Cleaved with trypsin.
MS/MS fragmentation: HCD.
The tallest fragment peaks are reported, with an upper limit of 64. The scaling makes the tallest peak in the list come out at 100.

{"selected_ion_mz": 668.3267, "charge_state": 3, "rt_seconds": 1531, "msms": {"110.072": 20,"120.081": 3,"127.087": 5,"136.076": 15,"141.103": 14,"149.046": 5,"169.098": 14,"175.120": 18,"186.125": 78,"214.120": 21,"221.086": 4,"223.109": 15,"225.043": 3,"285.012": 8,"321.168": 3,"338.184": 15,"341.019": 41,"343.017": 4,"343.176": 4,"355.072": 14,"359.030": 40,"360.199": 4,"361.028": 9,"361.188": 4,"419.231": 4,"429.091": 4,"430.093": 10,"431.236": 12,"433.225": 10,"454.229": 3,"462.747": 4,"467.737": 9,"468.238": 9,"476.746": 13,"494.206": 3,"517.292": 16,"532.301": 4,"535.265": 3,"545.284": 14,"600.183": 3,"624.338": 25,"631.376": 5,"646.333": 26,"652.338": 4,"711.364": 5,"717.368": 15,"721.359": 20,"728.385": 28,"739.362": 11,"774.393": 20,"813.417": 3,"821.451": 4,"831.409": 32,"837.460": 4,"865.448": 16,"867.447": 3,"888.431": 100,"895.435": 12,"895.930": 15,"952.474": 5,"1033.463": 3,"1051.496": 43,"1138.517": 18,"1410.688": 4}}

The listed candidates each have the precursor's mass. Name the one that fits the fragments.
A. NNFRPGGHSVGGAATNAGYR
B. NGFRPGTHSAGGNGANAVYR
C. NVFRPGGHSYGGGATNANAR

C - NVFRPGGHSYGGGATNANAR. The b and y ion matches total 2 for A, 2 for B and 20 for C.

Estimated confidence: very strong
Annotation: 175.120 is y_1 +R, 360.199 is y_3 +NA, 431.236 is y_4 +A, 545.284 is y_5 +N, 646.333 is y_6 +T, 717.368 is y_7 +A, 774.393 is y_8 +G, 831.409 is y_9 +G, 888.431 is y_10 +G, 1051.496 is y_11 +Y, 1138.517 is y_12 +S, 895.435 is y_18++, 214.120 is b_2 +NV, 361.188 is b_3 +F, 517.292 is b_4 +R, 728.385 is b_7 +PGG, 865.448 is b_8 +H, 433.225 is b_8++, 952.474 is b_9 +S, 476.746 is b_9++, 343.176 is b_3-H2O, 711.364 is b_7-NH3, 467.737 is b_9-H2O++, 186.125 is a_2, 110.072 is imm H, 120.081 is imm F, 136.076 is imm Y, 468.238 is b_9-H2O++ M+1, 895.930 is y_18++ M+1